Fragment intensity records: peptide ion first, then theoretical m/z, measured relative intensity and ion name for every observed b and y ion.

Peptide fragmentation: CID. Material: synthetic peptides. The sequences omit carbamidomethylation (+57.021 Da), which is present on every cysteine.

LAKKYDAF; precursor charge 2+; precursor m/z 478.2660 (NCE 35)
386.2054[100] [y6^2]
421.7240[72] [y7^2]
395.7265[65] [b7^2]
771.4036[62] [y6]
166.0863[39] [y1]
643.3086[35] [y5]
790.4457[34] [b7]
719.4086[32] [b6]
185.1284[23] [b2]
237.1234[21] [y2]
313.2234[16] [b3]
842.4407[13] [y7]
360.2080[10] [b6^2]
441.3184[7] [b4]
604.3817[7] [b5]
515.2136[4] [y4]
322.1579[3] [y5^2]
352.1503[3] [y3]

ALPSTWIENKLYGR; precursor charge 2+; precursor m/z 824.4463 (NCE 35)
732.3857[100] [y12^2]
879.4683[6] [y7]
992.5524[6] [y8]
1178.6317[5] [y9]
640.3433[4] [y10^2]
508.2878[3] [y4]
750.4257[3] [y6]
1463.7642[3] [y12]
395.2037[2] [y3]
636.3828[2] [y5]
788.9277[2] [y13^2]
1253.6888[2] [b11]
1279.6793[2] [y10]
656.3402[1] [b6]

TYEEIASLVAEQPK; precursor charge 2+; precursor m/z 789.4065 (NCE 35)
1077.5463[100] [b10]
1334.6475[58] [b12]
501.2667[44] [y4]
572.3038[43] [y5]
671.3723[34] [y6]
1006.5092[34] [b9]
1206.5889[34] [b11]
942.5255[30] [y9]
871.4883[29] [y8]
707.3246[22] [b6]
372.2242[18] [y3]
244.1656[17] [y2]
907.4407[15] [b8]
636.2875[12] [b5]
1055.6095[9] [y10]
1184.6521[6] [y11]
1313.6947[6] [y12]
523.2035[5] [b4]
657.3510[5] [y12^2]
1431.7002[3] [b13]
265.1183[2] [b2]
394.1609[2] [b3]
471.7664[2] [y9^2]
592.8297[1] [y11^2]